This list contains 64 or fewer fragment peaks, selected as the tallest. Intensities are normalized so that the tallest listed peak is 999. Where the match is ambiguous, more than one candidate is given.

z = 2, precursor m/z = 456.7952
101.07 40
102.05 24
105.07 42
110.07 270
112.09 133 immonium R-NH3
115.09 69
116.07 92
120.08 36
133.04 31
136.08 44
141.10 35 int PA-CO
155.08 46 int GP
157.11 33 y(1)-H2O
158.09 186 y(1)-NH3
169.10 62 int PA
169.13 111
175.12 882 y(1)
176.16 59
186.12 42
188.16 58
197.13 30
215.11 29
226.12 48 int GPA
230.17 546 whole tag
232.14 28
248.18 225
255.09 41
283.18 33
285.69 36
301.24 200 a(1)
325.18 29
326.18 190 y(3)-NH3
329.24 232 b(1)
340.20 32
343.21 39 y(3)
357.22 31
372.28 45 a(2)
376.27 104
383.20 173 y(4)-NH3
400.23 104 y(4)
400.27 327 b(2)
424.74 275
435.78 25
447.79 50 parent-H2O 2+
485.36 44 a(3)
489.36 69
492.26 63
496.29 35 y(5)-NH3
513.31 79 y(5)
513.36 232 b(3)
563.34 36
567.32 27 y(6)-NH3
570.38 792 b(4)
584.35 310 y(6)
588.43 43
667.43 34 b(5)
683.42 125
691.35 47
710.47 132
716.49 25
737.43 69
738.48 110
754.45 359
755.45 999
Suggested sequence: [TMT6plex]-VALGPAR
Confidence: 0.99
Modified residues: a TMT 6/10/11-plex tag on the N-terminus | Chemical formula: C38[13C]4H74N11[15N]O10 | Monoisotopic mass: 911.5755 Da | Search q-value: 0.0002 | Protein's organism: Nematostella vectensis | Stretches of unproven order: none

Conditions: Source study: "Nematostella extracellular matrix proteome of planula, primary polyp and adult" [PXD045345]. Biological source: Nematostella vectensis. Sample conditions: material: decellularized mesoglea (extracellular matrix). Proteolysis was carried out with trypsin. Note that the instrument was Q Exactive.